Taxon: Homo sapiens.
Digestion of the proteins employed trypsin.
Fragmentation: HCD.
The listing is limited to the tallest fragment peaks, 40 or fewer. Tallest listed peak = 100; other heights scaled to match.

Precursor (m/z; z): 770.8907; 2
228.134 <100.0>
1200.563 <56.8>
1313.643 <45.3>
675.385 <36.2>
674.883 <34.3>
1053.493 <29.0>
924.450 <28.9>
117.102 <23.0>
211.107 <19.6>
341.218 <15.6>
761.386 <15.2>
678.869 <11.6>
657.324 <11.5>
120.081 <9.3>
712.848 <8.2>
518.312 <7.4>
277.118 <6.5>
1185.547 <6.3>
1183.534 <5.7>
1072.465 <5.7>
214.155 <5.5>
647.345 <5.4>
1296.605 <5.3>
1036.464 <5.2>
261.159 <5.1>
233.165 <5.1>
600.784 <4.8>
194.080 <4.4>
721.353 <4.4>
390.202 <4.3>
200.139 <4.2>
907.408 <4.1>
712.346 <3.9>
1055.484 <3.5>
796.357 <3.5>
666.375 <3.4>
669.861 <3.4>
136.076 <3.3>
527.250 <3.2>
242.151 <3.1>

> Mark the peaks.
647.345 -> y_5, 761.386 -> y_6 +N, 924.450 -> y_7 +Y, 1053.493 -> y_8 +E, 527.250 -> y_8²⁺, 1200.563 -> y_9 +F, 600.784 -> y_9²⁺, 1313.643 -> y_10 +I, 657.324 -> y_10²⁺, 721.353 -> y_11²⁺ +Q, 228.134 -> b_2 +VQ, 341.218 -> b_3 +I, 1036.464 -> y_8-NH3, 1183.534 -> y_9-NH3, 1296.605 -> y_10-NH3, 712.346 -> y_11-H2O²⁺, 712.848 -> y_11-NH3²⁺, 211.107 -> b_2-NH3, 200.139 -> a_2, 214.155 -> QI-CO internal, 233.165 -> IF-CO internal, 242.151 -> QI internal, 261.159 -> IF internal, 277.118 -> FE internal, 390.202 -> IFE internal, 120.081 -> imm F, 136.076 -> imm Y

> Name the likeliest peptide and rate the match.
VQIFEYNENTRK (very high)

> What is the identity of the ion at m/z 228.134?
At m/z 228.134 the ion is b_2, which denotes the first 2 residues (VQ), charge 1+.